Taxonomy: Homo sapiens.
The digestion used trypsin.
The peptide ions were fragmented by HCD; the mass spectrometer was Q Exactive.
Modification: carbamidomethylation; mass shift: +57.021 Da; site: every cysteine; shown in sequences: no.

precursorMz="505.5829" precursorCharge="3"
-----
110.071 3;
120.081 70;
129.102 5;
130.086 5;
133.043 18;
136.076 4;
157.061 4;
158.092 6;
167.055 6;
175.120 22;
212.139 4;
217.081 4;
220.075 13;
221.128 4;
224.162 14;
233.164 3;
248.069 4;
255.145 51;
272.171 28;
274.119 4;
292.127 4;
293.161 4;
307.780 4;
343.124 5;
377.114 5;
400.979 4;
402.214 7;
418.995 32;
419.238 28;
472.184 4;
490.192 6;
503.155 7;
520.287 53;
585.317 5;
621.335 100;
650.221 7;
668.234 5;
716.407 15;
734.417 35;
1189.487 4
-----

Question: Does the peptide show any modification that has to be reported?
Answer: No reportable modification.

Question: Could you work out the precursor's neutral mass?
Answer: Neutral mass: 1513.727 Da; formula: (m/z − 1.00728) × 3.

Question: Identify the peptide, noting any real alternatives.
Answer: CSEGSFLLTTFPR (very strong)

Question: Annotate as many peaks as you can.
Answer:
- imm. F, 120.081
- a1, 133.043
- y1-NH3, 158.092
- y1, 175.120
- internal-SE, 217.081
- a2, 220.075
- b2, 248.069
- y2-NH3, 255.145
- y2, 272.171
- internal-GSF-H2O, 274.119
- internal-GSF, 292.127
- b3, 377.114
- y3-NH3, 402.214
- y3, 419.238
- b5-H2O, 503.155
- y4, 520.287
- y5, 621.335
- b6-H2O, 650.221
- b6, 668.234
- y6-H2O, 716.407
- y6, 734.417

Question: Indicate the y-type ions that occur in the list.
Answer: y1, y2, y3, y4, y5 and y6.

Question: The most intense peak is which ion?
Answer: m/z 621.335 = y5; the last 5 residues (TTFPR), charge 1+.

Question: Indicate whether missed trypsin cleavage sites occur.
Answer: None.